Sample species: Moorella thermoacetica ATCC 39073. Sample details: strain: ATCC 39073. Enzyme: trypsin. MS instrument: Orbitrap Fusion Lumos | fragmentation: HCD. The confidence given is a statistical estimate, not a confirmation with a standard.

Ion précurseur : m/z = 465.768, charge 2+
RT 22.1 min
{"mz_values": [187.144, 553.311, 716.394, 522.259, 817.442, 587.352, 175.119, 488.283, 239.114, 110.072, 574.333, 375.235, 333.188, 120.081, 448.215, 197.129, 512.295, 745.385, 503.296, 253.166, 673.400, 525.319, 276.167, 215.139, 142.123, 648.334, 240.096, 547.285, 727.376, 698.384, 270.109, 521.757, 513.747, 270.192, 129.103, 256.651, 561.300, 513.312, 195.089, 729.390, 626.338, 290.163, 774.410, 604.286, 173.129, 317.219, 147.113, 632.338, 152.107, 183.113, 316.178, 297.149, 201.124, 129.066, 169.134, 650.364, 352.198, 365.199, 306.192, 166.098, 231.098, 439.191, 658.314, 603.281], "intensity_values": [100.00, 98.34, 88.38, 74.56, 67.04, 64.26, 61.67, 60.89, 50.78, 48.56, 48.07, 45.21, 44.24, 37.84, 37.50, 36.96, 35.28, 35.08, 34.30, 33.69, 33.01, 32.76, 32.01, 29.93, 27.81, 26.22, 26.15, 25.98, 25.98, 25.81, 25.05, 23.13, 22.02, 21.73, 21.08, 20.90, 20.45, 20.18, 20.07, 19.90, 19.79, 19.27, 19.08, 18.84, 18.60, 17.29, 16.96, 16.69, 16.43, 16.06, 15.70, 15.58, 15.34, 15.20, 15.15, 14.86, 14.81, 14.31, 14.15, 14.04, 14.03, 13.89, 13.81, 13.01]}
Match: LTEVGNGLK
Estimated confidence: high
Elemental formula: C40H71N11O14; Share of listed intensity explained: 27%; Backbone bonds with an ion: 6 of 8; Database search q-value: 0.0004; Observed mass: 929.521 Da; Residues whose order the peaks leave open: G5-N6, G7-L8
Fragment ions:
147.113: y1
317.219: y3
488.283: y5
587.352: y6
716.394: y7
817.442: y8
215.139: b2
129.103: y1-H2O
698.384: y7-H2O
197.129: b2-H2O
187.144: a2
Probable second peptide in the scan: LRPGEPPTVDSAR, charge 3, m/z 465.58; its peaks: y1 175.119, b2 270.192, y3 333.188, y4 448.215, y5 547.285, b5 553.311, y6 648.334, b6 650.364, y7 745.385